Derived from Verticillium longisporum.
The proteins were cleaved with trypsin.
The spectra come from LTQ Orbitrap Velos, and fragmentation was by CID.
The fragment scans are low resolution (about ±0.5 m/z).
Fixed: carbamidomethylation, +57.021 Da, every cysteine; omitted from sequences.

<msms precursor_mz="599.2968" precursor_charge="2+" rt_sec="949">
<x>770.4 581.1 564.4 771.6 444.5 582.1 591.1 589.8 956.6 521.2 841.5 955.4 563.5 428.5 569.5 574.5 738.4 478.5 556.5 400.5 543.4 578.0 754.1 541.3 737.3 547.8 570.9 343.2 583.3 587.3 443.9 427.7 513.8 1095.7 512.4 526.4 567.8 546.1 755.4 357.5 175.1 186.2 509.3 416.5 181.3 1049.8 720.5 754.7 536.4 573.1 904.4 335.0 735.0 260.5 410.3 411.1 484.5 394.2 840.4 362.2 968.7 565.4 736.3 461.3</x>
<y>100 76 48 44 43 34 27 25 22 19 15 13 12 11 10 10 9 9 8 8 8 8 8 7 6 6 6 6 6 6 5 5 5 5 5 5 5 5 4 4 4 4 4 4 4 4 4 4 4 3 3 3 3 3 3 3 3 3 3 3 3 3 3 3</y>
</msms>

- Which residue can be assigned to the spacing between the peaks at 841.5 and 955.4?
  With a residue mass of 114.0, asparagine (N) matches the gap of 113.9.

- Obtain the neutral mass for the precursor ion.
  Take the m/z, subtract 1.00728, multiply what remains by 2, and you get 1196.579 Da.

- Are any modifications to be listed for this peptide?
  Negative.

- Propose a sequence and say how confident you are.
  IENAPTQPGDR, 98%

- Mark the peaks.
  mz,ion
175.1,y1
410.3,b4-H2O
428.5,b4
444.5,y4
478.5,y9²⁺
770.4,y7
771.6,y7 M+1
841.5,y8
955.4,y9

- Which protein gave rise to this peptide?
  Dipeptidase (BN1723_008754, A0A0G4KJI7), residues 579 to 589 (not unique: other genes encoding it, 4).